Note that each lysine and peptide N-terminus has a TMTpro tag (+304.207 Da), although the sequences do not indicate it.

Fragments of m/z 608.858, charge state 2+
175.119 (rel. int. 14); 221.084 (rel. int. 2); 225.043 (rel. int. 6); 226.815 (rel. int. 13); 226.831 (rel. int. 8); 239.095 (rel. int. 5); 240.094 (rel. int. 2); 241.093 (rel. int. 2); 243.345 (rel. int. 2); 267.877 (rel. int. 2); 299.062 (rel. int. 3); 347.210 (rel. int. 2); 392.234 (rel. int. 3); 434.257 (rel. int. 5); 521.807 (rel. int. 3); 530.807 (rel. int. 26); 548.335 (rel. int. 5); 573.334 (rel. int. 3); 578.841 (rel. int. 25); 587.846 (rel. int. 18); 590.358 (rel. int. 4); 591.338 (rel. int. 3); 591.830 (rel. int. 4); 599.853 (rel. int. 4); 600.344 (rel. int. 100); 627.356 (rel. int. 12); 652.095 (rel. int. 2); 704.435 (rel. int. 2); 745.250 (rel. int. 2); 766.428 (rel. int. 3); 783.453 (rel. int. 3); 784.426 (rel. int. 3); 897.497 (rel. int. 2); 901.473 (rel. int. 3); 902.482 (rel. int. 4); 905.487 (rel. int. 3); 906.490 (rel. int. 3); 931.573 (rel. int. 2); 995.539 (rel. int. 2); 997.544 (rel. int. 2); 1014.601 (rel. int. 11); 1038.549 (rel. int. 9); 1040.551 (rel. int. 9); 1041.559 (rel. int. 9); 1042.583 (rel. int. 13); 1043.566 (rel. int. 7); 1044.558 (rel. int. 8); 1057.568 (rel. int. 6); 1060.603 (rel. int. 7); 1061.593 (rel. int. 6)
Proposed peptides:
* ERPNIQR (45%)
Peaks accounted for:
600.344,precursor-NH3²⁺
175.119,y1
1042.583,b6
627.356,y5
1014.601,a6
434.257,b1
590.358,b2
599.853,precursor-H2O²⁺
573.334,b2-NH3
521.807,b6²⁺
784.426,b4-NH3
392.234,y6²⁺
766.428,y6-NH3
783.453,y6
897.497,b5-NH3

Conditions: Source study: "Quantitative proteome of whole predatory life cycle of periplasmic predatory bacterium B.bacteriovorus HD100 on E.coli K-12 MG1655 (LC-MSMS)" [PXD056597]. Sample: Bdellovibrio bacteriovorus HD100. Sample conditions: strain: HD100 and K-12 MG1655; material: cell pellet; genotype: wild type; medium: Ca/HEPES buffer. Proteolysis: trypsin. Measurements were performed with Orbitrap Fusion Lumos as the instrument.